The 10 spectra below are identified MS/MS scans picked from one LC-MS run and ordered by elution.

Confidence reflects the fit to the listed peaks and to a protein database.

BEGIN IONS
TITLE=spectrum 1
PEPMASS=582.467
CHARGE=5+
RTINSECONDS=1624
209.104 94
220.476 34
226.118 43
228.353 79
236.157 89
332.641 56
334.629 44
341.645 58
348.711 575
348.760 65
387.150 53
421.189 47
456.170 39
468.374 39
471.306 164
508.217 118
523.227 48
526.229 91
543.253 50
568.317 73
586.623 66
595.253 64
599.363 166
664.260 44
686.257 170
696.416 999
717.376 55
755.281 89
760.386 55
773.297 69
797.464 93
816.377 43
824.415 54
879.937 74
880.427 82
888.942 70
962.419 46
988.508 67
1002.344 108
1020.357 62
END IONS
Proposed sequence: AHTESC[+57.0215]SC[+57.0215]SLQQSPHADNTTPGAPARK [probable, 90%]
PTMs: carbamidomethylation on C6 and carbamidomethylation on C8
Bond coverage: 12 of 26
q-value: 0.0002
Protein's organism: Mus musculus
Explained peaks:
y4: 471.31
y4(2+): 236.16
y6: 599.36
y7: 696.42
y7(2+): 348.71
y8: 797.46
y15(2+): 760.39
y16(2+): 824.42
y19(2+): 988.51
b2: 209.10
b5: 526.23
b6: 686.26
b7: 773.30
b7(2+): 387.15
b9: 1020.36
y17-NH3(2+): 879.94
b4-H2O: 421.19
b5-H2O: 508.22
b6-H2O(2+): 334.63
b7-H2O: 755.28
b9-H2O: 1002.34
PGA internal: 226.12

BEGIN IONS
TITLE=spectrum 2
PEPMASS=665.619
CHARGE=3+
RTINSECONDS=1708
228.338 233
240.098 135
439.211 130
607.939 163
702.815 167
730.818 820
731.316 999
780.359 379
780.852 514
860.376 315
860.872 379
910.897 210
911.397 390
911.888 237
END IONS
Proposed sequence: SSTC[+57.0215]VGC[+57.0215]NHLVC[+57.0215]REC[+57.0215]R [probable, 90%]
PTMs: carbamidomethylation on C4, carbamidomethylation on C7, carbamidomethylation on C12 and carbamidomethylation on C15
Bond coverage: 4 of 15
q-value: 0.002
Protein's organism: Mus musculus
Explained peaks:
y11(2+): 730.82
y12(2+): 780.36
y13(2+): 860.38
y14(2+): 910.90
y11(2+) 13C: 731.32
y13(2+) 13C: 860.87
y14(2+) 13C: 911.40

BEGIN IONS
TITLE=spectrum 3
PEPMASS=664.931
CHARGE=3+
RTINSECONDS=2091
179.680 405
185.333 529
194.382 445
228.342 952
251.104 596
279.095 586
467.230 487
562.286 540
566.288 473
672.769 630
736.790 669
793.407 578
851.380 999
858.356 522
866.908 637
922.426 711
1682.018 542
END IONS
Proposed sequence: YDLEEC[+57.0215]TC[+57.0215]ASSDGKDDK [probable, 90%]
PTMs: carbamidomethylation on C6 and carbamidomethylation on C8
Bond coverage: 3 of 16
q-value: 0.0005
Protein's organism: Mus musculus
Explained peaks:
y5: 562.29
y8: 851.38
y13(2+): 736.79
a2: 251.10

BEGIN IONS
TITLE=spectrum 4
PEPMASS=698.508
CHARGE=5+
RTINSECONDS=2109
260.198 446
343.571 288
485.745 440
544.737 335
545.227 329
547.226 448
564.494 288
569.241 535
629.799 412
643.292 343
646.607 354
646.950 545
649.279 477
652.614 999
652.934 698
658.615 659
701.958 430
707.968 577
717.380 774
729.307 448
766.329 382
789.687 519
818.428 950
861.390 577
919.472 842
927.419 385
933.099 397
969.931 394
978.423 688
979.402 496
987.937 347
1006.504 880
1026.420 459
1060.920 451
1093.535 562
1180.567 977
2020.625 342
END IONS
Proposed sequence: EQHQHSDLDSNQTHSAGTM[+15.9949]TSSSSTTNIDDLK [probable, 90%]
PTMs: oxidation on M19
Bond coverage: 8 of 31
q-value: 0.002
Protein's organism: Mus musculus
Explained peaks:
y2: 260.20
y6: 717.38
y7: 818.43
y8: 919.47
y9: 1006.50
y10: 1093.54
y11: 1180.57
b18(3+): 658.62
b6-H2O: 729.31
b18-H2O(2+): 978.42

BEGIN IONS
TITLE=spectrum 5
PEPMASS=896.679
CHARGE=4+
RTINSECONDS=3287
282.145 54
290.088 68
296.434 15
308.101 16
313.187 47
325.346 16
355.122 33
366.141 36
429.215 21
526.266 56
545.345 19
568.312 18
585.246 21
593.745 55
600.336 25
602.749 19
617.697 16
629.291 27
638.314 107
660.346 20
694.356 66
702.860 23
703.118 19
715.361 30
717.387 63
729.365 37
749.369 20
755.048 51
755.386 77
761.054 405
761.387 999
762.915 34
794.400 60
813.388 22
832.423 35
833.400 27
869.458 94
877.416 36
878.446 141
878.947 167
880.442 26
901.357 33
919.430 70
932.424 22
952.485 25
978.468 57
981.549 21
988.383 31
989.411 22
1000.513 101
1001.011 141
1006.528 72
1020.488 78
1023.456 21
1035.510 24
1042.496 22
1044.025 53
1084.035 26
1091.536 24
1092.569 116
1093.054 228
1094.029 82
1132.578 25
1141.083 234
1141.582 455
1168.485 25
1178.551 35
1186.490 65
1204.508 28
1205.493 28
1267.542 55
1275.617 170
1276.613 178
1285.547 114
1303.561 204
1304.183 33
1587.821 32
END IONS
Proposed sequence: EDQSEDKSSPTVPPSPFPAPSKPSATSATQELDR [probable, 90%]
PTMs: none
Bond coverage: 14 of 33
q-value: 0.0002
Protein's organism: Mus musculus
Explained peaks:
y6: 761.39
y7: 832.42
y8: 919.43
y9: 1020.49
y10: 1091.54
y11: 1178.55
y12: 1275.62
y12(2+): 638.31
y15: 1587.82
y15(2+): 794.40
y17(2+): 878.45
y19(2+): 1000.51
y20(2+): 1044.03
y21(2+): 1092.57
y22(2+): 1141.08
y22(3+): 761.05
b11: 1204.51
b11(2+): 602.75
b12: 1303.56
y17-H2O(2+): 869.46
y20-NH3(2+): 1035.51
y21-NH3(2+): 1084.04
y22-NH3(2+): 1132.58
b3-H2O: 355.12
b8-H2O: 901.36
b9-H2O: 988.38
b11-H2O: 1186.49
b11-H2O(2+): 593.75
b12-H2O: 1285.55
PPS internal: 282.15
PSK internal: 313.19
PSPF internal: 429.22
PPSPF internal: 526.27
PSKPSA internal: 568.31
y17(2+) 13C: 878.95
y19(2+) 13C: 1001.01
y22(2+) 13C: 1141.58
y12 13C: 1276.61

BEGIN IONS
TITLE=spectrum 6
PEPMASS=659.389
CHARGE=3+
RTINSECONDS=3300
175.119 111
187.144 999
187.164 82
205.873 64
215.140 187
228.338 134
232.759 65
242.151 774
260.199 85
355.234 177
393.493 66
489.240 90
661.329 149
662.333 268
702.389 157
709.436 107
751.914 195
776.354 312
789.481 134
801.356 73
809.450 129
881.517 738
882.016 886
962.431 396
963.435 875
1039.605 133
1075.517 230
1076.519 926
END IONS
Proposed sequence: TISSGIHLKHITSLEVIK [probable, 90%]
PTMs: none
Bond coverage: 6 of 17
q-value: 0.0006
Protein's organism: Mus musculus
Explained peaks:
y2: 260.20
y7: 789.48
y9: 1039.61
y12(2+): 709.44
y16(2+): 881.52
b2: 215.14
b8: 809.45
a2: 187.14
y16(2+) 13C: 882.02
Further peaks fit a co-eluting peptide: LQIWDTAGQER/2 at m/z 658.83, with y1 175.12, b2 242.15, b3 355.23, y6 661.33, y7 776.35, y8 962.43, y9 1075.52

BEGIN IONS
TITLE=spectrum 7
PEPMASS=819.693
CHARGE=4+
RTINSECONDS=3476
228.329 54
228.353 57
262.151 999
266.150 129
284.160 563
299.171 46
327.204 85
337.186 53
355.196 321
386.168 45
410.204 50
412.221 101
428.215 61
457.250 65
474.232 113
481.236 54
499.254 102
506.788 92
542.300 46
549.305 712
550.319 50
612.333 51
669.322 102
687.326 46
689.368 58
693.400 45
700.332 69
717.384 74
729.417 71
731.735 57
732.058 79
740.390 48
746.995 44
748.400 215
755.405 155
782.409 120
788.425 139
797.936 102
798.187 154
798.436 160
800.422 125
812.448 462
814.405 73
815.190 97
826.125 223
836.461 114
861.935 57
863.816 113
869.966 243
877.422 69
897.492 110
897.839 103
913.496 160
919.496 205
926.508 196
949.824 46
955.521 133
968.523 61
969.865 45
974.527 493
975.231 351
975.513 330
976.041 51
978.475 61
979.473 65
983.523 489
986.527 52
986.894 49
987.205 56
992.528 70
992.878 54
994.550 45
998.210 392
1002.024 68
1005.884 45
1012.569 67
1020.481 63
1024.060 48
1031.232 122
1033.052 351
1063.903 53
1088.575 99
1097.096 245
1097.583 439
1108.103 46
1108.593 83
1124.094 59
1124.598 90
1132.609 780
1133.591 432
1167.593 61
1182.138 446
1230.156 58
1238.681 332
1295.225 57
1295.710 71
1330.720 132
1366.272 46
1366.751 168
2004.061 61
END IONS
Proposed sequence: SPVAGSSTILVAQVQVDKPVSDLRKPEPDSR [confident, 98%]
PTMs: none
Bond coverage: 22 of 30
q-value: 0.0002
Protein's organism: Mus musculus
Explained peaks:
y2: 262.15
y4: 474.23
y6: 700.33
y9(2+): 549.31
y13(2+): 748.40
y14(2+): 812.45
y15(2+): 869.97
y16(2+): 919.50
y17(2+): 983.52
y18(2+): 1033.05
y19(2+): 1097.10
y19(3+): 731.74
y20(2+): 1132.61
y20(3+): 755.41
y21(2+): 1182.14
y21(3+): 788.43
y22(2+): 1238.68
y22(3+): 826.13
y23(2+): 1295.23
y23(3+): 863.82
y24(3+): 897.49
y25(3+): 926.51
y26(3+): 955.52
y27(3+): 974.53
y28(3+): 998.21
y29(3+): 1031.23
y30(4+): 797.94
b3: 284.16
b4: 355.20
b5: 412.22
b6: 499.25
b8: 687.33
b9: 800.42
b10: 913.50
b11: 1012.57
y19-NH3(2+): 1088.58
y20-NH3(2+): 1124.09
y22-NH3(2+): 1230.16
b3-H2O: 266.15
b4-H2O: 337.19
b6-H2O: 481.24
b8-H2O: 669.32
b9-H2O: 782.41
b11-H2O: 994.55
b21-NH3(2+): 1024.06
a4: 327.20
p-H2O(4+): 815.19
VAQ internal: 299.17
y30(4+) 13C: 798.19
y30(4+) 13C2: 798.44
y20-NH3(2+) 13C: 1124.60

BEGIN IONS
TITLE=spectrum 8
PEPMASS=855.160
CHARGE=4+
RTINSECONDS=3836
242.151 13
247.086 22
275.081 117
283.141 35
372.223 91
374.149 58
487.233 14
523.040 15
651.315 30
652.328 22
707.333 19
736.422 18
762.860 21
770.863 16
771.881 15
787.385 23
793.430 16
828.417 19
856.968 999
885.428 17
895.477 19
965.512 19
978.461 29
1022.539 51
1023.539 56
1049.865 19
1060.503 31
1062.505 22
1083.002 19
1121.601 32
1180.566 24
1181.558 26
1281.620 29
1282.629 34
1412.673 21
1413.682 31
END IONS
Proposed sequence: NC[+57.0215]VLDQTKTPVSC[+57.0215]FNIQMC[+57.0215]VGATGHNIPQK [probable, 90%]
PTMs: carbamidomethylation on C2, carbamidomethylation on C13 and carbamidomethylation on C19
Bond coverage: 13 of 29
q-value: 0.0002
Explained peaks:
y3: 372.22
y6: 736.42
y7: 793.43
y9: 965.51
y10: 1022.54
y11: 1121.60
y12: 1281.62
y13: 1412.67
y14(2+): 770.86
b2: 275.08
b3: 374.15
b4: 487.23
b9: 1060.50
a2: 247.09
y10 13C: 1023.54
y12 13C: 1282.63
y13 13C: 1413.68

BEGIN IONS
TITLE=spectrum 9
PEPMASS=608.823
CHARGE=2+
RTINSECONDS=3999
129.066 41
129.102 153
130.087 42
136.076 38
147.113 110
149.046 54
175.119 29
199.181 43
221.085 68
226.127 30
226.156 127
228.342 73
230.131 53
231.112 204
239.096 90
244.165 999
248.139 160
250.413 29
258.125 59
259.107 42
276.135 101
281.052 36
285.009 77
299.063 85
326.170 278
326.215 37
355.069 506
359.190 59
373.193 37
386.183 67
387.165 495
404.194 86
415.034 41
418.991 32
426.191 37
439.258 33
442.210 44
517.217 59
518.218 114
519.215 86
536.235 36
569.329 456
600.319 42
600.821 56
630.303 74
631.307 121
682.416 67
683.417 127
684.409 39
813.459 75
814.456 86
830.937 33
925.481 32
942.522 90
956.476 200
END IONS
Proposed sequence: QFQMIPLDPK [confident, 99%]
PTMs: none
Bond coverage: 7 of 9
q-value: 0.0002
Protein's organism: Mus musculus
Explained peaks:
y1: 147.11
y2: 244.17
y3: 359.19
y5: 569.33
y6: 682.42
y7: 813.46
b2: 276.14
b3: 404.19
y1-H2O: 129.10
y1-NH3: 130.09
y2-H2O: 226.16
b2-H2O: 258.13
b2-NH3: 259.11
b3-H2O: 386.18
b3-NH3: 387.17
b4-H2O: 517.22
b5-H2O: 630.30
a2: 248.14
p-NH3(2+): 600.32
PLD internal: 326.17
QMI internal: 373.19
IPLD internal: 439.26
p-NH3(2+) 13C: 600.82

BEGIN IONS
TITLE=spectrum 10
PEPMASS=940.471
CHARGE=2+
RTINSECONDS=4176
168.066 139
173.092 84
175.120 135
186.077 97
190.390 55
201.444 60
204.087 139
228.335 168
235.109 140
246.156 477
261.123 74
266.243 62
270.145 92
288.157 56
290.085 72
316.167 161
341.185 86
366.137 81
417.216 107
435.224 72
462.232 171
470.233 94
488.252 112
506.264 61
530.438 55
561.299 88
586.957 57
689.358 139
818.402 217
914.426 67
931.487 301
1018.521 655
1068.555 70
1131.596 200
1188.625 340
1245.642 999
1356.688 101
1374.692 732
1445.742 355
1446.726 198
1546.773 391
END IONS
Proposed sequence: FSVTAEGGLSLEQVTDAR [confident, 99%]
PTMs: none
Bond coverage: 15 of 17
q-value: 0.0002
Explained peaks:
y1: 175.12
y2: 246.16
y4: 462.23
y5: 561.30
y6: 689.36
y7: 818.40
y8: 931.49
y9: 1018.52
y10: 1131.60
y11: 1188.63
y12: 1245.64
y13: 1374.69
y15: 1546.77
b2: 235.11
b4: 435.22
b5: 506.26
y13-H2O: 1356.69
b3-H2O: 316.17
b4-H2O: 417.22
b5-H2O: 488.25
TA internal: 173.09
SVT-H2O internal: 270.15
SVT internal: 288.16

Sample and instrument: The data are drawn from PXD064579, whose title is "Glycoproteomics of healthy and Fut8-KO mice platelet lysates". Sampled organism(s): Mus musculus. Sample details: material: platelet lysate; extract: HILIC glycopeptide enrichment of tryptic peptides. Digestion enzyme: trypsin. The peptide ions were fragmented by HCD; the mass spectrometer was Orbitrap Exploris 480.